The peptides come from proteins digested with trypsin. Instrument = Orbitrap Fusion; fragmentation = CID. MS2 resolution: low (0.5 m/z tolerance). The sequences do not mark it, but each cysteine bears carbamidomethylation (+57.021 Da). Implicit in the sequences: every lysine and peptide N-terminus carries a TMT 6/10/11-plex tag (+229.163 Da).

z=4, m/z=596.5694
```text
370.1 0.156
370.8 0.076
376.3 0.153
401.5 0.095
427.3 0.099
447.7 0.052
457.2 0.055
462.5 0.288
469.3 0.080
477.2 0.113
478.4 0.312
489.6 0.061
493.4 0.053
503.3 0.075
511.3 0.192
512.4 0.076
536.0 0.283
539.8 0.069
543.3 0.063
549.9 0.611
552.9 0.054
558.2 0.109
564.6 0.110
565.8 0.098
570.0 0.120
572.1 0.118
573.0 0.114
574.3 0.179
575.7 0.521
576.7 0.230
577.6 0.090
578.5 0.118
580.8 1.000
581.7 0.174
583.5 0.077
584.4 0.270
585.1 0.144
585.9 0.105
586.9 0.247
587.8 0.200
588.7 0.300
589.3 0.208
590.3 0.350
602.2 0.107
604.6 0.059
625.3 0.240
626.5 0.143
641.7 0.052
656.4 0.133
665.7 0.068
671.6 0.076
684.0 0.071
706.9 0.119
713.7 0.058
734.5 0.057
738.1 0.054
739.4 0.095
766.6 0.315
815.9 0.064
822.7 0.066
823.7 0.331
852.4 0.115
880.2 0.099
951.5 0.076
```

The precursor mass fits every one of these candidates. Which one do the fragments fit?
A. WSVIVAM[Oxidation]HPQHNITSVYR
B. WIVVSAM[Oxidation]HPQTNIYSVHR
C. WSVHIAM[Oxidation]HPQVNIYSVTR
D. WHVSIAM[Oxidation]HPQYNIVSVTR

Select C (WSVHIAM[Oxidation]HPQVNIYSVTR).

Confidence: firm
Annotation: y4 or b6++ (462.5) | b10+++ (478.4) | b2 (503.3) | b7++ (536.0) | a3 (574.3) | b3-H2O (584.4) | b3 (602.2) | y5 (625.3) | b4 (739.4) | y13++ or b11++ (766.6) | b12++ (823.7) | y7 or b5 (852.4) | b13++ (880.2) | y8 (951.5)